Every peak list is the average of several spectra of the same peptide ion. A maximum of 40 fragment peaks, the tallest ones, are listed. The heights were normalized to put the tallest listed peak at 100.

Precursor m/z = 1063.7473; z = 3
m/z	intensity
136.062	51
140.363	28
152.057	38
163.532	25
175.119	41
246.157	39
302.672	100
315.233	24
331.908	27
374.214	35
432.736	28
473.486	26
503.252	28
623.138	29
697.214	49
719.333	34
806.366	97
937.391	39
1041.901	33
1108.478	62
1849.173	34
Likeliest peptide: N[Deamidated]ASNDGSEGMLGAGTGMDAN[Deamidated]GGN[Deamidated]GNMSSEEQAR
Estimated confidence: toss-up, 45%
Alternative assignments: NASN[Deamidated]DGSEGMLGAGTGMDAN[Deamidated]GGN[Deamidated]GNMSSEEQAR - long shot, 25%; N[Deamidated]ASN[Deamidated]DGSEGMLGAGTGMDANGGN[Deamidated]GNMSSEEQAR - long shot, 10%; N[Deamidated]ASN[Deamidated]DGSEGMLGAGTGMDAN[Deamidated]GGNGNMSSEEQAR - long shot, 5%
Too few site-determining ions to place the modification firmly.
Protein: Peptidoglycan-associated lipoprotein (pal, P0A912)
Protein positions: 27-59
Organism: Escherichia coli
Labelled peaks under the best match:
| m/z | ion |
|---|---|
| 175.119 | y1 |
| 246.157 | y2 |
| 374.214 | y3 |
| 503.252 | y4 |
| 719.333 | y6 |
| 806.366 | y7 |
| 937.391 | y8 |
| 1108.478 | y10 |

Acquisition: Source species: Escherichia coli. Dissociation method: HCD.